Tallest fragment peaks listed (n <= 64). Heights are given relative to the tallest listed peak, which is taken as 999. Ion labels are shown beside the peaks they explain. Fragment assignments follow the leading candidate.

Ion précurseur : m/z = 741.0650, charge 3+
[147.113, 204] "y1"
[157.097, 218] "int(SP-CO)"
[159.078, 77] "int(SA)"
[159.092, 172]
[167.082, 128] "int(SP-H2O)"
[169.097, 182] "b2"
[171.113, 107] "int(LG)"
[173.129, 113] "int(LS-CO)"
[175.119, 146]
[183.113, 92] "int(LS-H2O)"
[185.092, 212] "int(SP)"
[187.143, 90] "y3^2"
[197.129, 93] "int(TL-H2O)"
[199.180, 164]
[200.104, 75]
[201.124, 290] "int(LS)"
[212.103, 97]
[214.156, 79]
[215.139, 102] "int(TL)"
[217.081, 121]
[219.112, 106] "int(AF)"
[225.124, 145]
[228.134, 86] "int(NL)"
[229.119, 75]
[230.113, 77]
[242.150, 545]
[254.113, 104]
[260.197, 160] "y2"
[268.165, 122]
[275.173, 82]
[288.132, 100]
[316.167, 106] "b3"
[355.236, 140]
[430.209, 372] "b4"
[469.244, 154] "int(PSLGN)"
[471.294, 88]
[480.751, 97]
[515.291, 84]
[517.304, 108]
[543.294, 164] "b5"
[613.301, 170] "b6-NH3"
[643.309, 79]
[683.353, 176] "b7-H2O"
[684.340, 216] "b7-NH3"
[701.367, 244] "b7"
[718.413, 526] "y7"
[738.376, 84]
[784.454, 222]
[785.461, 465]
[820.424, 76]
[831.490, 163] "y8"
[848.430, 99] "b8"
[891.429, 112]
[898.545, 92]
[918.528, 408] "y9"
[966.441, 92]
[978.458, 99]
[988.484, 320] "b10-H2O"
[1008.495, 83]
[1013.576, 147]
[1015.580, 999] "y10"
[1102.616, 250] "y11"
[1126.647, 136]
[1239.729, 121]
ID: PAFNLSAFGTLSPSLGNSSILK
Estimated confidence: almost certain, 99%
Modifications: none | Molecular formula: C101H161N25O31 | Monoisotopic mass: 2220.1790 Da | Cleavages seen: 14 of 21 | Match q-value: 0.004 | Protein match: Nuclear pore complex protein Nup153 (NUP153, P49790) | Position in protein: 229-250 | Precursor neutral mass: 2220.173 Da

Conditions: Species: Homo sapiens. Proteins were cut into peptides with trypsin. The instrument used was Q Exactive HF. These are deconvoluted peaks, so an ion of higher charge, the precursor included, can appear at its 1+ m/z.